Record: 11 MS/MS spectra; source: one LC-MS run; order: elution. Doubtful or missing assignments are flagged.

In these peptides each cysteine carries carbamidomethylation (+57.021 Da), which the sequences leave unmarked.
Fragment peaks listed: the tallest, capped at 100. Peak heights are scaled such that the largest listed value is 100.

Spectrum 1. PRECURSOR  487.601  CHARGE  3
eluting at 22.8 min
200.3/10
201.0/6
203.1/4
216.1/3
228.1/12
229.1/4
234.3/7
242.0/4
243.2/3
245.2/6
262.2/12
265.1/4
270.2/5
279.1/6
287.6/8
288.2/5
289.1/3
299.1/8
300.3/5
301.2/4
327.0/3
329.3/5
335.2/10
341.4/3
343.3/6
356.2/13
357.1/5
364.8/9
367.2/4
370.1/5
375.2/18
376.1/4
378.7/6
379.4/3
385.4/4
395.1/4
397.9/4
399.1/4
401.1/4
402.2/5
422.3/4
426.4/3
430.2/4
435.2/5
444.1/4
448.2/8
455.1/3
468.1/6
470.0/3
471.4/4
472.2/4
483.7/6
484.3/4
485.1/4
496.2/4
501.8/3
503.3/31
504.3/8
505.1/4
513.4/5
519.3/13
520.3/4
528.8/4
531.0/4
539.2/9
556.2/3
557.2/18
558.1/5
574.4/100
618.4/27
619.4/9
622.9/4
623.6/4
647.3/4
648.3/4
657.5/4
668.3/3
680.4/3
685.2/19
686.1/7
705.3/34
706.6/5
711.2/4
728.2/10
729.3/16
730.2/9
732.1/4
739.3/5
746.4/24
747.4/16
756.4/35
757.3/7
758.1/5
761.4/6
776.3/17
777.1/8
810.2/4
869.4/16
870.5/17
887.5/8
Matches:
- IK[+14.0157]ETAQAMAQLSR - 0.50
- IKE[+14.0157]TAQAMAQLSR - 0.35
The peaks do not settle the modification site.
From protein: Exostosin-2 (EXT2, Q93063); Residues: 167-179; Precursor neutral mass: 1459.781 Da
Annotation, taking the likeliest candidate:
  574.4 y5
  756.4 b7
  705.3 y6
  503.3 y4
  685.2 b6
  375.2 y3
  557.2 b5 or y5-NH3
  776.3 y7
  869.4 b8-H2O
  228.1 a2
  262.2 y2
  539.2 b5-H2O or y10 2+
  887.5 b8
  777.1 y7 isotope
  504.3 y4 isotope
  757.3 b7 isotope
  686.1 b6 isotope
  376.1 y3 isotope

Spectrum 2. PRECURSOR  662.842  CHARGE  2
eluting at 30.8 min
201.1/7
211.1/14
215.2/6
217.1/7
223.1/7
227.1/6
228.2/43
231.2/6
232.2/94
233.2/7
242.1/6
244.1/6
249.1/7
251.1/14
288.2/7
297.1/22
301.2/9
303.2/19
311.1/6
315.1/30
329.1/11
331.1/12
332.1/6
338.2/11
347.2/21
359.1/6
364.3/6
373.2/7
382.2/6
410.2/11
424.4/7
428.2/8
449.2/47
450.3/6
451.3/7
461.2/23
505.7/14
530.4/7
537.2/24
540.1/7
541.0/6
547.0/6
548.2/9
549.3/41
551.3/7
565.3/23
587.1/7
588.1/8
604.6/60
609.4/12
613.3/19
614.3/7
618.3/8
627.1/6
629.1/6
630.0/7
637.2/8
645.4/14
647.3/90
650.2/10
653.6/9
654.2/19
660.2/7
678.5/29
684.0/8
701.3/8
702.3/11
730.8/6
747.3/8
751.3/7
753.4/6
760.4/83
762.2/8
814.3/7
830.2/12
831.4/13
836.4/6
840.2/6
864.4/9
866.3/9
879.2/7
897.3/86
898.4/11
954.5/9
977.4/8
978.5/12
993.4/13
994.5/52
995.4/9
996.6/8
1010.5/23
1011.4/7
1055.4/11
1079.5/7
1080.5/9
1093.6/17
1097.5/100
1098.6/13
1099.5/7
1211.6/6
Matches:
- VQSLHLWNN[+0.9840]GR - 0.99
PTMs: deamidation on N9; Bonds covered: 9 of 10; From protein: Exostosin-1 (EXT1, Q16394); Residues: 178-188; Precursor neutral mass: 1323.669 Da
Annotation:
  1097.5 y9
  232.2 y2
  647.3 y5
  897.3 y7
  760.4 y6
  449.2 y7 2+
  228.2 b2
  549.3 y9 2+
  315.1 b3
  678.5 b6
  461.2 y4
  565.3 b5
  1010.5 y8
  297.1 b3-H2O
  347.2 y3
  613.3 y10 2+
  1093.6 b9
  211.1 b2-NH3
  505.7 y8 2+
  1098.6 y9 isotope
  978.5 b8
  410.2 b4-H2O
  329.1 y3-H2O
  898.4 y7 isotope
  864.4 b7
  548.2 b5-NH3
  1080.5 y9-NH3
  428.2 b4
  1011.4 y8 isotope
  1079.5 y9-H2O
  215.2 y2-NH3

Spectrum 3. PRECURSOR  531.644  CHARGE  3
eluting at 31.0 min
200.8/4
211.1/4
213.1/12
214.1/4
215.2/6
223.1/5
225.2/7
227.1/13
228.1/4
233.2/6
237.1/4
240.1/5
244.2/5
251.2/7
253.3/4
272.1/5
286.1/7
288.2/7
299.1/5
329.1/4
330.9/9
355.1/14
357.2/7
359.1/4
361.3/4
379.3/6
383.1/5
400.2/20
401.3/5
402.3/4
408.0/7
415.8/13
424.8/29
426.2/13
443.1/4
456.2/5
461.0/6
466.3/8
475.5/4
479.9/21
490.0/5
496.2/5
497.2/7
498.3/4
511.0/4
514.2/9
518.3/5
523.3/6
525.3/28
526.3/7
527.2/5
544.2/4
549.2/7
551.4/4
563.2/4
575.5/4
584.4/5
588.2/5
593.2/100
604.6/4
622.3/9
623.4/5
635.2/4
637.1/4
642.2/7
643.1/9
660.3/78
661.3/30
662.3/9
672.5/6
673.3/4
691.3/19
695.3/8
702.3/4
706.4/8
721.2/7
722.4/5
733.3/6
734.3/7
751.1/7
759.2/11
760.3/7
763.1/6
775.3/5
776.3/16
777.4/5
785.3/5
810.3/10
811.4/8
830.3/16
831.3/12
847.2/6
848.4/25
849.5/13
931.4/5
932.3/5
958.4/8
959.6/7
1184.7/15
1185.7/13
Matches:
- VLPVPQ[+0.9840]KAVPYPQR - 0.98
PTMs: deamidation on Q6; Bonds covered: 9 of 13; From protein: Beta-casein (CSN2, P02666); Residues: 185-198; Precursor neutral mass: 1591.910 Da
Annotation:
  593.2 y10 2+
  660.3 y5
  661.3 y5 isotope
  479.9 y8 2+
  400.2 y3
  691.3 y12 2+
  830.3 y7
  1184.7 y10
  1185.7 y10 isotope
  415.8 y7 2+
  213.1 b2
  759.2 y6
  958.4 y8
  760.3 y6 isotope
  401.3 y3 isotope
  383.1 y3-NH3
  563.2 y4
  544.2 y9 2+

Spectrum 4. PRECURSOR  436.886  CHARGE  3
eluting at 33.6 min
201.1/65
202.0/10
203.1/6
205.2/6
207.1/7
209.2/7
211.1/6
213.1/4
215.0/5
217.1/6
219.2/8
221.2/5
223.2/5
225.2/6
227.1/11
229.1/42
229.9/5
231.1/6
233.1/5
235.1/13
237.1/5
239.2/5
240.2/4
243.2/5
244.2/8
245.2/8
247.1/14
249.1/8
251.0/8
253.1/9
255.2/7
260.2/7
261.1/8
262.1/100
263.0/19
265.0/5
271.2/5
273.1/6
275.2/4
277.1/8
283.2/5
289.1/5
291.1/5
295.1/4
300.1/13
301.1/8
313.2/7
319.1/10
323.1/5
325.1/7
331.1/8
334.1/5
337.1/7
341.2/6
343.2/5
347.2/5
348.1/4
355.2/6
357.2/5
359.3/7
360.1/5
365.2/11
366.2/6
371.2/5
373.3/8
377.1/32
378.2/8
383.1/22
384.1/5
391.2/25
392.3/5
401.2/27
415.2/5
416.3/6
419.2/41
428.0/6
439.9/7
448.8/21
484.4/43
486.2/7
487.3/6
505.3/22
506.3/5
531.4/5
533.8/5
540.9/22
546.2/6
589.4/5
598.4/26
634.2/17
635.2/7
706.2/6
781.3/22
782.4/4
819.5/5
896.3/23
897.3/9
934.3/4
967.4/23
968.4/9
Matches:
- IDLADFEKN[+0.9840]SR - 0.99
PTMs: deamidation on N9; Bonds covered: 9 of 10; From protein: Fibrinogen-like protein 1 (FGL1, Q08830); Residues: 174-184; Precursor neutral mass: 1307.636 Da
Annotation:
  262.1 y2
  201.1 a2
  484.4 y8 2+
  229.1 b2
  377.1 y3
  598.4 y10 2+
  391.2 y6 2+
  896.3 y7
  967.4 y8
  781.3 y6
  540.9 y9 2+
  505.3 y4
  448.8 y7 2+
  634.2 y5
  968.4 y8 isotope
  253.1 y4 2+
  897.3 y7 isotope
  244.2 y2-H2O or y4-H2O 2+
  378.2 y3 isotope
  635.2 y5 isotope
  211.1 b2-H2O
  506.3 y4 isotope
  782.4 y6 isotope

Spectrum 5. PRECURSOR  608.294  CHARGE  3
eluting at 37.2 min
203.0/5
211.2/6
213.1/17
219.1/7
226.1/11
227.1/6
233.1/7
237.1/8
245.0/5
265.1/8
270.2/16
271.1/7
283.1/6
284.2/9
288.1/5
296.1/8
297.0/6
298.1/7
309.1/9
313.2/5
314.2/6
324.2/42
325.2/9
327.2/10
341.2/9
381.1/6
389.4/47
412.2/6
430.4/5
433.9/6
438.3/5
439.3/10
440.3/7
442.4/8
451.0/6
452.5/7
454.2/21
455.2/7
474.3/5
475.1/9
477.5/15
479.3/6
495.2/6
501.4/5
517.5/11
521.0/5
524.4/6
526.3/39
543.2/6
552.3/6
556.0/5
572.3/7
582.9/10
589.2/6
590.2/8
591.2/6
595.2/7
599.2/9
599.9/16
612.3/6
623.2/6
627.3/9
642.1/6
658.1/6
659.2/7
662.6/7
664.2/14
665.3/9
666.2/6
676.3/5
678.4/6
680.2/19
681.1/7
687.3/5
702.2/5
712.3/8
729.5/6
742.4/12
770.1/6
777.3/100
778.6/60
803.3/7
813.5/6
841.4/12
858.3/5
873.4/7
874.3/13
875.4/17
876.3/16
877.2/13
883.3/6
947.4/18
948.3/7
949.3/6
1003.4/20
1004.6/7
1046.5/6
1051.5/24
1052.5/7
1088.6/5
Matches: no confident match
Precursor neutral mass: 1821.860 Da

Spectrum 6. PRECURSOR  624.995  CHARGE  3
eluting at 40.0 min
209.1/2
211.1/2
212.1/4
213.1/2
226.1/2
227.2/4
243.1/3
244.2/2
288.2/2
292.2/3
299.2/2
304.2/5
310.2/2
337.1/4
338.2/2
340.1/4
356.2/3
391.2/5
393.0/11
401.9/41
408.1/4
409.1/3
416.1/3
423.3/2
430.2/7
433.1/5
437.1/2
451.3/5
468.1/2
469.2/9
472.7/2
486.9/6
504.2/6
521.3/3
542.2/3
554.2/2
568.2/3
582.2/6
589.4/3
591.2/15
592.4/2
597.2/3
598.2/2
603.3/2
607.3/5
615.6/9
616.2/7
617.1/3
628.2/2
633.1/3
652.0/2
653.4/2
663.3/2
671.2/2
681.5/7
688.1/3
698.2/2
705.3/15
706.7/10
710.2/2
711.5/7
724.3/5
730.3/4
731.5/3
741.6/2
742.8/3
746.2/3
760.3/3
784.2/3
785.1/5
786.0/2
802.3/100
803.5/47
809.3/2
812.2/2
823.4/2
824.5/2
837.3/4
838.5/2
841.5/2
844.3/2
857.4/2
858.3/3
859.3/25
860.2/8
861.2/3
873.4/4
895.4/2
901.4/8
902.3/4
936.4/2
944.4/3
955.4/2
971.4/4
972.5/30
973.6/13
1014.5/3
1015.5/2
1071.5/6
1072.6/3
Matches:
- YKVPQ[+0.9840]LEIVPNSAEER - 0.90
PTMs: deamidation on Q5; Bonds covered: 11 of 15; From protein: Alpha-S1-casein (CSN1S1, P02662); Residues: 119-134; Precursor neutral mass: 1871.963 Da
Annotation:
  802.3 y7
  803.5 y7 isotope
  401.9 y7 2+
  972.5 b8
  859.3 b7
  705.3 y6
  591.2 y5
  973.6 b8 isotope
  860.2 b7 isotope
  901.4 y8
  1071.5 b9
  504.2 y4
  304.2 y2
  391.2 b3
  433.1 y3
  902.3 y8 isotope
  730.3 b6
  1072.6 b9 isotope
  1014.5 y9
  292.2 b2
  592.4 y5 isotope
  1015.5 y9 isotope

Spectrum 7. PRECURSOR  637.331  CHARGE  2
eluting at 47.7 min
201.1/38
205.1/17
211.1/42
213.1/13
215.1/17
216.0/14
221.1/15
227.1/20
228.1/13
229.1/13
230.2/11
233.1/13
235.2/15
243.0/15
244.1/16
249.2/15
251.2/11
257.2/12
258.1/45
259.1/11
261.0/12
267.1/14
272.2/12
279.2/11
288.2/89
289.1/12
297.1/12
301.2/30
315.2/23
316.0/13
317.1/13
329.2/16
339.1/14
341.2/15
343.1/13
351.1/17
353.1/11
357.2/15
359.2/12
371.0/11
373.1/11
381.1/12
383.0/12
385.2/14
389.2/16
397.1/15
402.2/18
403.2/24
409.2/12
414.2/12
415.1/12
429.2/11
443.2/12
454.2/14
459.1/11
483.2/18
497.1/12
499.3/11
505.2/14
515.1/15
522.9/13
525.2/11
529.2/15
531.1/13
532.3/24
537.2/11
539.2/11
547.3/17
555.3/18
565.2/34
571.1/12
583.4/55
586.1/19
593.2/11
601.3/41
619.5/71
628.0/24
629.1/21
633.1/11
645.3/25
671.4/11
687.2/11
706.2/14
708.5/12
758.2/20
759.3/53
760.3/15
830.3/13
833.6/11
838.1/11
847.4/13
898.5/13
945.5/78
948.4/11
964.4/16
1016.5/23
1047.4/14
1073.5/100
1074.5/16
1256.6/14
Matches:
- SLGAWNLEN[+0.9840]LR - 0.95
PTMs: deamidation on N9; Bonds covered: 8 of 10; From protein: Nestin (NES, P48681); Residues: 894-904; Precursor neutral mass: 1272.647 Da
Annotation:
  1073.5 y9
  288.2 y2
  945.5 y7
  759.3 y6
  258.1 b3
  201.1 b2
  301.2 a4
  645.3 y5
  532.3 y4
  403.2 y3
  1016.5 y8
  1074.5 y9 isotope
  329.2 b4
  760.3 y6 isotope
  385.2 y3-H2O
  537.2 y9 2+

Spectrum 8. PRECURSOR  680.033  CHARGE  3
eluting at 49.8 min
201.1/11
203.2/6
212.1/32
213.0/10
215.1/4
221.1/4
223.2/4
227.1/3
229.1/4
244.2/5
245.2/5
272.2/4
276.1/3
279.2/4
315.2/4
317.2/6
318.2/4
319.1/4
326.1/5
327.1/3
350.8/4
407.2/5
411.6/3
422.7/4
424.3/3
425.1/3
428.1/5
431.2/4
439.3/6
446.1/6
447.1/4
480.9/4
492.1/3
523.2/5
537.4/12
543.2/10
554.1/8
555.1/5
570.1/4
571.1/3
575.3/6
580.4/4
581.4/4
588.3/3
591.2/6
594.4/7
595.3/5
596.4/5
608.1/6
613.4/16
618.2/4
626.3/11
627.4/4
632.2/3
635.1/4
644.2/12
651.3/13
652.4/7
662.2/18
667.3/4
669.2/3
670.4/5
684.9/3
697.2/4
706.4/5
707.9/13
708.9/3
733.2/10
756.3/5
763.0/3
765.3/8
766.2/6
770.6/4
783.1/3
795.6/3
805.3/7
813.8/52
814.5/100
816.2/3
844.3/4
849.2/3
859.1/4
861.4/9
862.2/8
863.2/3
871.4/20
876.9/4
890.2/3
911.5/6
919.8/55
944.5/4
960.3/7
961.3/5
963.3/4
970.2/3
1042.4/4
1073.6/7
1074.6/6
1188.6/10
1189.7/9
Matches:
- VTPNPDLLDLVQTADEK[+14.0157]R - 0.80
- VTPNPDLLDLVQTADE[+14.0157]KR - 0.10
The peaks do not settle the modification site.
From protein: Synaptopodin (SYNPO, Q8N3V7); Residues: 633-650; Precursor neutral mass: 2037.077 Da
Annotation, taking the likeliest candidate:
  919.8 y16 2+
  813.8 y14 2+
  871.4 y15 2+
  613.4 y16 3+
  651.3 y11 2+
  707.9 y12 2+
  537.4 y9 2+
  201.1 b2
  1188.6 y10
  733.2 y6
  543.2 y14 3+ or y4-H2O
  1189.7 y10 isotope
  861.4 y7
  1073.6 y9
  317.2 y2

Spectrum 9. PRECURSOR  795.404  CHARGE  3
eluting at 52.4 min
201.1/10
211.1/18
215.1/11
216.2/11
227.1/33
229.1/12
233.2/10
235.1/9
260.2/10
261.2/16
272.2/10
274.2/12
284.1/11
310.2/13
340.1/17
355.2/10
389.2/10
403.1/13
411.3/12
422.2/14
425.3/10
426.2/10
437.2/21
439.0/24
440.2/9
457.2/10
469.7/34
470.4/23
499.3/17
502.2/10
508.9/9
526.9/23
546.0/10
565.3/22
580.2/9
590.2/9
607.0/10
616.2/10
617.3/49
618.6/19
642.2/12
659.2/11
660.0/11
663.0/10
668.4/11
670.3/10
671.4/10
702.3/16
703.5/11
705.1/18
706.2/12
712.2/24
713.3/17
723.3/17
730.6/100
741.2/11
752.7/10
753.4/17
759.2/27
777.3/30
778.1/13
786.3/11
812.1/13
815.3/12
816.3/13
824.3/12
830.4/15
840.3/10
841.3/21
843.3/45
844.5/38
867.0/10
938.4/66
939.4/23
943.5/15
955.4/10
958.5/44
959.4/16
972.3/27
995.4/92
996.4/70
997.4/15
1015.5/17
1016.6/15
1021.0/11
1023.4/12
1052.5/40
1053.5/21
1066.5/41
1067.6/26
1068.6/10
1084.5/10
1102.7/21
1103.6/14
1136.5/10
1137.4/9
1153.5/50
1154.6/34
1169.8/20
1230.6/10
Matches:
- RDVVFLIDGSQSAGPEFQYVR picked at isotope +1 - 0.85
PTMs: none; Bonds covered: 12 of 20; From protein: Collagen alpha-3(VI) chain (COL6A3, P12111); Residues: 1232-1252; Precursor neutral mass: 2383.190 Da (M+1 peak)
Annotation:
  995.4 y8
  996.4 y8 isotope
  938.4 y7
  1153.5 y10
  617.3 b5
  843.3 b7
  958.5 b8
  1066.5 y9
  469.7 y7 2+
  1154.6 y10 isotope
  1067.6 y9 isotope
  939.4 y7 isotope
  565.3 y4
  437.2 y3
  723.3 b14 2+
  1015.5 b9
  959.4 b8 isotope
  422.2 b7 2+
  274.2 y2
  1084.5 b10-H2O
  272.2 b2
  1230.6 b11

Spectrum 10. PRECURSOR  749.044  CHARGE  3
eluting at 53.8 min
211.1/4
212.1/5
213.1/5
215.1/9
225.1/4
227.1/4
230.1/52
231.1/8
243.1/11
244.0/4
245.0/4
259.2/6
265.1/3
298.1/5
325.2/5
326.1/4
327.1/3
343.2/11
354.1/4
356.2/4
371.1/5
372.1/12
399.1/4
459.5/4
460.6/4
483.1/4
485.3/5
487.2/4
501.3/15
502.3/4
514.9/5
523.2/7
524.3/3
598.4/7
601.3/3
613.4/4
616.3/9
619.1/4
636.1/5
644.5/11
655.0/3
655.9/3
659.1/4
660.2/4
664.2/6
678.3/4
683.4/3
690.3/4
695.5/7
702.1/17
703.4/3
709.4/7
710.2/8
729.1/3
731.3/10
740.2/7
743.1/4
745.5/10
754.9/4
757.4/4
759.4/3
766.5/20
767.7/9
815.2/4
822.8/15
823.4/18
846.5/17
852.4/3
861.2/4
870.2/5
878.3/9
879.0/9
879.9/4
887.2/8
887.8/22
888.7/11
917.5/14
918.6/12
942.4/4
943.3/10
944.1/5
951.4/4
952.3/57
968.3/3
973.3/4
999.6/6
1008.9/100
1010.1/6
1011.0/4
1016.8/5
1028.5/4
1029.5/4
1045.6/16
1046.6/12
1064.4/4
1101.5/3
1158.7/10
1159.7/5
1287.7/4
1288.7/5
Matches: not identified
Precursor neutral mass: 2244.110 Da

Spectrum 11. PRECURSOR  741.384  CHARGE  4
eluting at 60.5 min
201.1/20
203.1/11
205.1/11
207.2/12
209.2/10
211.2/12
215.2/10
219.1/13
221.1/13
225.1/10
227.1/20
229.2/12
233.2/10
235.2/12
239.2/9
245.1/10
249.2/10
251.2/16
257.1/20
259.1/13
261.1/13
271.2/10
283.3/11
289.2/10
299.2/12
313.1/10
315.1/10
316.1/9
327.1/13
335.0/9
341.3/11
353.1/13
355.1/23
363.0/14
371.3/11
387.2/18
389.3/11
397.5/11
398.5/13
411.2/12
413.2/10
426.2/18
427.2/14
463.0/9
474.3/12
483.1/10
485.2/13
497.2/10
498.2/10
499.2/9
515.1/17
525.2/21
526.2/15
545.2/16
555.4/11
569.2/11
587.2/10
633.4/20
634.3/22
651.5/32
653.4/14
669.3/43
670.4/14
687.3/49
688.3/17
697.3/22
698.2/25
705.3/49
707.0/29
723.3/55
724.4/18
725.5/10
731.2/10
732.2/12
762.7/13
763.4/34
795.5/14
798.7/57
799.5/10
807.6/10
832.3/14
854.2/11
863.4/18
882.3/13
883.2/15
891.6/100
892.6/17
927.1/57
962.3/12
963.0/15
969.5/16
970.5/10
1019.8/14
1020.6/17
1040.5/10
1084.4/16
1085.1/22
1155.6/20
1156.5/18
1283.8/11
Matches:
- ILQAVQAAEDAAGQALQ[+0.9840]QADHTWATVVR - 0.75
- ILQAVQAAEDAAGQALQQ[+0.9840]ADHTWATVVR - 0.15
- ILQAVQAAEDAAGQ[+0.9840]ALQQADHTWATVVR - 0.05
The peaks do not settle the modification site.
From protein: Laminin subunit alpha-5 (LAMA5, O15230); Residues: 2528-2555; Precursor neutral mass: 2961.507 Da
Annotation, taking the likeliest candidate:
  891.6 y16 2+
  927.1 y17 2+
  798.7 y14 2+
  723.3 y20 3+
  763.4 y13 2+
  707.0 y12 2+
  355.1 b3
  525.2 b5
  227.1 b2
  257.1 y2-NH3
  1155.6 y22 2+ or y10
  426.2 b4
  1084.4 y20 2+ or y9
  545.2 y5
  969.5 y8
  653.4 b6
  795.5 b8
  474.3 y4
  962.3 y18 2+
  970.5 y8 isotope

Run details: Source organism: Homo sapiens. The digest was prepared with trypsin. Mass spectrometer: Orbitrap Fusion Lumos. Fragmentation method: HCD. Fragments were measured at unit resolution, so match them within 0.5 m/z.